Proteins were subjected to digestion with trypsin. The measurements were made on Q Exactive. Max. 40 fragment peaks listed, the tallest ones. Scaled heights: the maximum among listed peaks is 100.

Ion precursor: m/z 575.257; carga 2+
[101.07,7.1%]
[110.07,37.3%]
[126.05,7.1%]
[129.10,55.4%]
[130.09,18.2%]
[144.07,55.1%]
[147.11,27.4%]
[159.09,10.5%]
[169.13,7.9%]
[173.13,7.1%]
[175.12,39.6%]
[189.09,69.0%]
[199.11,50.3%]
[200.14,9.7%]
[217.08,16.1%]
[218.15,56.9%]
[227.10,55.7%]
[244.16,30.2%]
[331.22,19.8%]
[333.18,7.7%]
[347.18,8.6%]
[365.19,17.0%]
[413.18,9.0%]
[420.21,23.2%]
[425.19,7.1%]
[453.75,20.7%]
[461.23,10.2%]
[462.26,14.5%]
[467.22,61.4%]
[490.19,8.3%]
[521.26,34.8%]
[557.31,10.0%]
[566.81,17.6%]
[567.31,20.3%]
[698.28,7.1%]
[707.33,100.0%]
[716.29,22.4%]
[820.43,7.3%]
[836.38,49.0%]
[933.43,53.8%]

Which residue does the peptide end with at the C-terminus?
That is lysine (K).

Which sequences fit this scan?
* DTPEWTSDAK	0.99

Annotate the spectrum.
y1 = 147.11, y2 = 218.15, y3 = 333.18, y4 = 420.21, y5 = 521.26, y6 = 707.33, y7 = 836.38, y8 = 933.43, y8++ = 467.22, b2 = 217.08, y1-H2O = 129.10, y1-NH3 = 130.09, y2-H2O = 200.14, a2 = 189.09, int TP = 199.11, int PE = 227.10, int WTSD = 490.19, int PEWTSD = 716.29, imm(W) = 159.09

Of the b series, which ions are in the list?
b2.